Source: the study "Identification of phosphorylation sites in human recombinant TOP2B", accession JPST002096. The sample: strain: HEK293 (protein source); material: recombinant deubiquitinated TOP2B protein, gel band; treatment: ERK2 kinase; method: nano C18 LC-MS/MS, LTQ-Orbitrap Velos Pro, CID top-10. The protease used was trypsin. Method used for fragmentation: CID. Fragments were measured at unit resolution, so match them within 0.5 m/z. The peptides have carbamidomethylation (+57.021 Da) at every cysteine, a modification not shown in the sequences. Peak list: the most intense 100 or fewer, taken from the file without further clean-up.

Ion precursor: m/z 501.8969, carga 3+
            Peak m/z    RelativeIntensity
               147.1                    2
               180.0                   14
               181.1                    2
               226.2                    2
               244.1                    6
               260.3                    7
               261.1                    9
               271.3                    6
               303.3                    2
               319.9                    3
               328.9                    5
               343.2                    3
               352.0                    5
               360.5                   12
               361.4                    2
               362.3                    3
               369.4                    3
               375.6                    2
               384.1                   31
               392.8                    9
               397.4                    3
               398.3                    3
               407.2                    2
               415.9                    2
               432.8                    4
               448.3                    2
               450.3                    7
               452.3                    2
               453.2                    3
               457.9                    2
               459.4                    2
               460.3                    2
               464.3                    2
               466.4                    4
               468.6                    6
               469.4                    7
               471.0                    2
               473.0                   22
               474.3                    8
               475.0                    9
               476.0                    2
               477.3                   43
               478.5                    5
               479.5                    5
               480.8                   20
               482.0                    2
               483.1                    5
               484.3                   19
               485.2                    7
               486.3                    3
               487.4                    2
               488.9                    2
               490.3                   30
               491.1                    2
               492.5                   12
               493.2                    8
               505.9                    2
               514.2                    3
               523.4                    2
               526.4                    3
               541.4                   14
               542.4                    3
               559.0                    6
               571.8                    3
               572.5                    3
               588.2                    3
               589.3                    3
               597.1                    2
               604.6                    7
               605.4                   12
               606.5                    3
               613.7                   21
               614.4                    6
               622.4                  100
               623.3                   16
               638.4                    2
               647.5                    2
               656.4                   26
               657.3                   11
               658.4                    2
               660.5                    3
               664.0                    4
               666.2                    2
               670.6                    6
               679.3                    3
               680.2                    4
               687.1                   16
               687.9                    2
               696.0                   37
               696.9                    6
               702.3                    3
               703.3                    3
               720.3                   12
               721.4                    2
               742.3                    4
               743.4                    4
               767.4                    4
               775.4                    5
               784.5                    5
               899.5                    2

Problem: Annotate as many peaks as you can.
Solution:
147.1 y(1)
260.3 y(2)
397.4 y(3)
484.3 y(4)
541.4 y(5)
656.4 y(6)
784.5 y(7)
392.8 y(7)^2
899.5 y(8)
450.3 y(8)^2
622.4 y(11)^2
696.0 y(12)^2
261.1 b(2)
362.3 b(3)
477.3 b(4)
605.4 b(5)
720.3 b(6)
360.5 b(6)^2
523.4 y(5)-18
687.1 y(12)-18^2
485.2 y(4) iso1
542.4 y(5) iso1
606.5 b(5) iso1
657.3 y(6) iso1
721.4 b(6) iso1

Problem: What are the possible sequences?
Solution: IM(ox)TDQDQDGSHIK - confident

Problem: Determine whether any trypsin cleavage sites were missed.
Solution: It has none.

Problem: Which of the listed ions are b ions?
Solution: b2, b3, b4, b5 and b6.